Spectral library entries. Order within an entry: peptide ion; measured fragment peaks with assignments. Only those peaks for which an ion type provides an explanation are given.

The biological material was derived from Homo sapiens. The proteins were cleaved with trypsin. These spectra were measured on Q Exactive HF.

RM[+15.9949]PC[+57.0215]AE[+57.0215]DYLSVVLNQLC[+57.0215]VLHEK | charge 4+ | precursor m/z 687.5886
199.14 146 <int VV> / 213.16 109 <int VL> / 228.13 102 <int LN> / 240.15 184 <b2-CH4SO> / 243.11 194 <int NQ>
251.10 362 <int DY-CO> / 258.14 129 <y2-H2O> / 276.15 191 <y2> / 279.10 214 <int DY> / 282.18 259 <int LSV-H2O>
286.18 642 <int SVV> / 300.19 112 <int LSV> / 302.10 157 <int E[+57.0215]D> / 304.14 651 <b2> / 356.19 192 <int LNQ>
399.26 204 <int LSVV> / 409.67 166 <b6++> / 413.21 456 <y3> / 526.30 297 <y4> / 548.71 124 <b8++>
561.22 329 <b4> / 568.26 211 <b5-CH4SO> / 604.27 214 <a5> / 625.37 185 <y5> / 627.33 159 <y10++>
630.22 184 <int PC[+57.0215]AE[+57.0215]D> / 632.26 999 <b5> / 676.87 174 <y11++> / 769.92 180 <y13++> / 785.40 557 <y6>
818.32 196 <b6> / 869.35 434 <b7-CH4SO> / 898.48 481 <y7> / 933.35 898 <b7> / 1009.52 111 <y8-NH3>
1026.54 256 <y8> / 1032.42 151 <b8-CH4SO> / 1096.41 494 <b8> / 1123.55 119 <y9-NH3> / 1140.58 712 <y9>
1253.67 561 <y10> / 1352.73 262 <y11>
Match confidence: 0.90